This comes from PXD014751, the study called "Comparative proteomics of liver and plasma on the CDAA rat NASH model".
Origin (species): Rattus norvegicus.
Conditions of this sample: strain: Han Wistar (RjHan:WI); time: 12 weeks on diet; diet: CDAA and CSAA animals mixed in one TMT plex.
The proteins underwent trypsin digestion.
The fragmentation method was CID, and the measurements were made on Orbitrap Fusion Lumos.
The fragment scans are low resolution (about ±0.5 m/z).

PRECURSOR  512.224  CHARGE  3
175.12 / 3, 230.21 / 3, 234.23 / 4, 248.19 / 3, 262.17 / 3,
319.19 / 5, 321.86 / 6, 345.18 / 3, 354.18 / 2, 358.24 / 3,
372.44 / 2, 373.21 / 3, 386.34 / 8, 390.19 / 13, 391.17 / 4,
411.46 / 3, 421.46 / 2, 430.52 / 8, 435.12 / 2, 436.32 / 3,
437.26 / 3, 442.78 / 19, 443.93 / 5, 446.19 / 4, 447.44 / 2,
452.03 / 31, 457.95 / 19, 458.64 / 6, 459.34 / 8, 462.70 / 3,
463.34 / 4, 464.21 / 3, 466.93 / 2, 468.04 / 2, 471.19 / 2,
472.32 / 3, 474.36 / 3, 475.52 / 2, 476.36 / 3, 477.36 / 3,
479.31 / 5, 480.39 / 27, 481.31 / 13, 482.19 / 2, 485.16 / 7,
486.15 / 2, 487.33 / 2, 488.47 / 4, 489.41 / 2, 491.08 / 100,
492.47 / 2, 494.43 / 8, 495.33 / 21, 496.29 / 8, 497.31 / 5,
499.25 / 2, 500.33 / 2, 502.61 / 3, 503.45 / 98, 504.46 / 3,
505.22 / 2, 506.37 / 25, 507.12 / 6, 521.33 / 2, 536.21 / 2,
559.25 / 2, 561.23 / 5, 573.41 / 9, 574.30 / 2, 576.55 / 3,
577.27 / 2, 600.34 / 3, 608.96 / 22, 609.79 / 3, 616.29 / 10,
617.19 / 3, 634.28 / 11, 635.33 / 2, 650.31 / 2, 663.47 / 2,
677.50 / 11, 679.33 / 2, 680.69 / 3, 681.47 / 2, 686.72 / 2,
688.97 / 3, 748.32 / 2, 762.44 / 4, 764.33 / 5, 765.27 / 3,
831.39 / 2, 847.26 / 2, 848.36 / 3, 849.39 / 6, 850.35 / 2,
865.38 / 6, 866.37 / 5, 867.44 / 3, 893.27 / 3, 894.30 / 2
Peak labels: 319.19 [y2 +HY], 390.19 [y3 +A], 650.31 [y5 +EM], 764.33 [y6 +N], 893.27 [y7 +E], 358.24 [b1 +(tmt)-Q], 495.33 [b2 +H], 573.41 [b7 2+], 608.96 [b8 2+ +A], 677.50 [b9 2+ +H], 452.03 [b9 3+], 503.45 [y4-H2O], 506.37 [parent-H2O 3+], 391.17 [y3 isotope], 496.29 [b2 isotope], 504.46 [y4-H2O isotope], 765.27 [y6 isotope], 894.30 [y7 isotope]
Possible peptides:
* (tmt)-QHM(ox)ENEMAHY 99%
Chemical formula: C61[13C]4H96N17[15N]O21S2; Calculated mass: 1533.6543 Da; Protein's organism: Rattus norvegicus; Measured neutral mass: 1533.650 Da; Specificity: one end was not made by the enzyme; Order not shown by the fragments: E6-M7